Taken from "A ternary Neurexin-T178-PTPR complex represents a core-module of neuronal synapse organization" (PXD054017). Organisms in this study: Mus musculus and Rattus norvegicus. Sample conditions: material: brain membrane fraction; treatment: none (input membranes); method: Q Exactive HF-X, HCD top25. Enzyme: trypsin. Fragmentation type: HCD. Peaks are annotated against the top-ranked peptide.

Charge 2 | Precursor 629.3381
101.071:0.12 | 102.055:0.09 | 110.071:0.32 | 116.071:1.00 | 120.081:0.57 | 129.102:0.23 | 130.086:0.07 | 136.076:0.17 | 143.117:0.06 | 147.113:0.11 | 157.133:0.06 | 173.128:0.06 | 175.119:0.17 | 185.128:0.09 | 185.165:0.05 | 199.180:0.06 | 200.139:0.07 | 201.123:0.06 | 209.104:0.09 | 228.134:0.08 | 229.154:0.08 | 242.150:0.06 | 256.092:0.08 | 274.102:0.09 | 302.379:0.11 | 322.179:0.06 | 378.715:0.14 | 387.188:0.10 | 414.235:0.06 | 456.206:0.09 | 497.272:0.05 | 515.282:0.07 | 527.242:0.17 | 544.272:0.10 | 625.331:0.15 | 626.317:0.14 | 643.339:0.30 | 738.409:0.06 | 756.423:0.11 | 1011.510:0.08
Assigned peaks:
116.071 → y1 +P
229.154 → y2 +L
544.272 → b6
643.339 → b7 +V
756.423 → b8 +I
456.206 → b5-NH3
527.242 → b6-NH3
625.331 → b7-H2O
626.317 → b7-NH3
738.409 → b8-H2O
1011.510 → b11-H2O
101.071 → a1
157.133 → internal-LA-CO
185.128 → internal-LA
242.150 → internal-GLA
256.092 → internal-ASD-H2O
274.102 → internal-ASD
387.188 → internal-IASD
Possible peptides:
1. QSSGLAVIASDLP - very likely, 90%
Mods: none; Formula: C54H92N14O20; Theoretical neutral mass: 1256.6612 Da; Share of listed intensity explained: 51%; Cleavages seen: 5 of 12; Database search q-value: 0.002; Order not fixed by the main ion series: Q1-A6, A9-D11